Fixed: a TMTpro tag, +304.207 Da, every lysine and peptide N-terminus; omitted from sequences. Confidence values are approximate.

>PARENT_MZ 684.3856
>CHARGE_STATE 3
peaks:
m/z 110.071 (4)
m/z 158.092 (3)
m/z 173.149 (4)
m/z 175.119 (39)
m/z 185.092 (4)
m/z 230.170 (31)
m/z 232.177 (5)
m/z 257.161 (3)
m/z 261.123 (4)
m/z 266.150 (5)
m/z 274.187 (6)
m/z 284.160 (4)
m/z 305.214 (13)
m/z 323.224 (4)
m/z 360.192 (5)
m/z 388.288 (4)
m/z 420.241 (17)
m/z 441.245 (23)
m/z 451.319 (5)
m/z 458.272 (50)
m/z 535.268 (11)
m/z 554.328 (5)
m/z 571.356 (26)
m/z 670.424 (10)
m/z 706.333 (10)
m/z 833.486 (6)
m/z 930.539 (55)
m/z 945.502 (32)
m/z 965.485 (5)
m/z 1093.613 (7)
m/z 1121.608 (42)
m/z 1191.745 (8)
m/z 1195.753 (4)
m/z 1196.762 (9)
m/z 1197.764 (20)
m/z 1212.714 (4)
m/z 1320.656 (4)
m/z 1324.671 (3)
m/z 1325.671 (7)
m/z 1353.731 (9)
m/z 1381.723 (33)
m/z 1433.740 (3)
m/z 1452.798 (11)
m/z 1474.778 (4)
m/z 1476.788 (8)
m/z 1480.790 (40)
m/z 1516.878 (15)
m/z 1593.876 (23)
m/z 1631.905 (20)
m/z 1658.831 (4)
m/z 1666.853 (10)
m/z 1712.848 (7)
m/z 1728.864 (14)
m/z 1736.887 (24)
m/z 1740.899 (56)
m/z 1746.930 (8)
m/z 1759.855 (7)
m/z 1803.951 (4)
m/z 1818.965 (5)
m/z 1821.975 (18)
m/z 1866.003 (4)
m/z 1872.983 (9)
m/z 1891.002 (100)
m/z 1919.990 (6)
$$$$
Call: DDN(-nh3)GKPYVLPSVR (75%)
Observed mass: 2050.135 Da
Peak annotations: y1-NH3 = 158.092, y1 = 175.119, int PS = 185.092, y2-NH3 = 257.161, int PY = 261.123, int PSV-H2O = 266.150, y2 = 274.187, int PSV = 284.160, tag ion = 305.214, int PYV = 360.192, b1 = 420.241, y4-NH3 = 441.245, y4 = 458.272, b2 = 535.268, y5-NH3 = 554.328, y5 = 571.356, y6 = 670.424, y7 = 833.486, y8 = 930.539, a5 = 1093.613, b5 = 1121.608, a7 = 1353.731, b7 = 1381.723, a8 = 1452.798, b8 = 1480.790, y11 = 1516.878, b9 = 1593.876, y12 = 1631.905

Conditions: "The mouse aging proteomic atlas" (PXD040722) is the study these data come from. Organism of origin: Mus musculus. Proteins were proteolysed with trypsin. Instrument: Orbitrap Fusion Lumos.